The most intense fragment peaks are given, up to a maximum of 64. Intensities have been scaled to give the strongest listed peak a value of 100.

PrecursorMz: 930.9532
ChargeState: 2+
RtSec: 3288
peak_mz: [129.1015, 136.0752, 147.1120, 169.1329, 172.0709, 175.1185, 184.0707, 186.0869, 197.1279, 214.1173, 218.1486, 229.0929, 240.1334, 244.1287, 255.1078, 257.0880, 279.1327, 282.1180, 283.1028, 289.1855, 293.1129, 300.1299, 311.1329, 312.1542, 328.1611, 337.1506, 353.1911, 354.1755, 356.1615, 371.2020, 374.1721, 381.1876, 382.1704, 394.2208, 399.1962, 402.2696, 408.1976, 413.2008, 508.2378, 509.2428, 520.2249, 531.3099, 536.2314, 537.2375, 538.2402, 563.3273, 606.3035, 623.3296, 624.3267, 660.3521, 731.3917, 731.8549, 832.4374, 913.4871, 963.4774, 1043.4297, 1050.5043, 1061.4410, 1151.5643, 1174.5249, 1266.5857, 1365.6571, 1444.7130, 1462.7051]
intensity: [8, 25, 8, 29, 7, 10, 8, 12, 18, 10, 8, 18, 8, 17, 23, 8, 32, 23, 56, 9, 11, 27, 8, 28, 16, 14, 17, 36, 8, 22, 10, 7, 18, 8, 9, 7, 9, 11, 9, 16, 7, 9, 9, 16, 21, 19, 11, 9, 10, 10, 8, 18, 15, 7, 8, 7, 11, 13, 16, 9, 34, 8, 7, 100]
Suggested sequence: ANGGVPVDTSMTAEQ(+0.98)LAAK (0.98)
Elemental formula: C77H129N21O30S
Theoretical neutral mass: 1859.8935 Da
Precursor error: -0.9 ppm
Explained intensity: 58%
Bond coverage: 16 of 18
Stretches of unproven order: A1-N2
Peak assignments:
* 129.1015 = y1-H2O
* 147.1120 = y1
* 169.1329 = internal-VP-CO
* 172.0709 = internal-NG
* 186.0869 = b2
* 197.1279 = internal-VP
* 214.1173 = internal-GGV
* 218.1486 = y2
* 229.0929 = internal-NGG
* 282.1180 = b4-H2O
* 283.1028 = b4-NH3
* 289.1855 = y3
* 300.1299 = b4
* 312.1542 = internal-PVD
* 328.1611 = internal-NGGV
* 371.2020 = a5
* 381.1876 = b5-H2O
* 382.1704 = b5-NH3
* 399.1962 = b5
* 402.2696 = y4
* 413.2008 = internal-PVDT
* 531.3099 = y5
* 660.3521 = y6
* 731.3917 = y7
* 731.8549 = y14++
* 832.4374 = y8
* 963.4774 = y9
* 1050.5043 = y10
* 1151.5643 = y11
* 1266.5857 = y12
* 1365.6571 = y13
* 1462.7051 = y14

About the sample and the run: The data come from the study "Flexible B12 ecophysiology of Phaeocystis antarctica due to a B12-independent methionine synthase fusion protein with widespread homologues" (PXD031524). Taxon: Phaeocystis antarctica. Proteins were subjected to digestion with trypsin. Measured on Q Exactive.